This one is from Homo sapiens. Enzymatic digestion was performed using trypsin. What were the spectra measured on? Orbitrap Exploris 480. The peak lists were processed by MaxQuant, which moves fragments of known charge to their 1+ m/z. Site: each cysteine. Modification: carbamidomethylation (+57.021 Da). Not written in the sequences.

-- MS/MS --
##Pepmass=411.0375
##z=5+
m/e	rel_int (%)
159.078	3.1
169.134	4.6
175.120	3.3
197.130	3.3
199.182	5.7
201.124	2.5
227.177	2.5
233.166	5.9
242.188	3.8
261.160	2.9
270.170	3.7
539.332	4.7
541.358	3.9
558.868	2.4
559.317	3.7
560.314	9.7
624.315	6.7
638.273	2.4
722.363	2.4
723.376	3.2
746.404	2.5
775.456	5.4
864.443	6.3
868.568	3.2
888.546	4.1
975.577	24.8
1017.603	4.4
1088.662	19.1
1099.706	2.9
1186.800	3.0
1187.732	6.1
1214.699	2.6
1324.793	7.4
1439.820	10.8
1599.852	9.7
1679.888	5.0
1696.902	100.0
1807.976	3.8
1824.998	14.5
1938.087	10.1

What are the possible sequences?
{"IIKPCN[Deamidated]HVLSLSFPIRR": "very high, 99%"}

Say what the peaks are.
169.134: b(3)-18^2; 175.120: y(1); 199.182: a(2); 201.124: internal LS; 227.177: b(2); 242.188: internal IK; 541.358: y(4); 775.456: y(6); 864.443: b(7); 888.546: y(7); 975.577: y(8); 1088.662: y(9); 1187.732: y(10); 1324.793: y(11); 1439.820: y(12); 1599.852: y(13); 1679.888: y(14)-17; 1696.902: y(14); 1807.976: y(15)-17; 1824.998: y(15); 1938.087: y(16)

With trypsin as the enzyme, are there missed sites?
1, namely after R16.

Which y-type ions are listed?
y1, y4, y6, y7, y8, y9, y10, y11, y12, y13, y14, y15 and y16.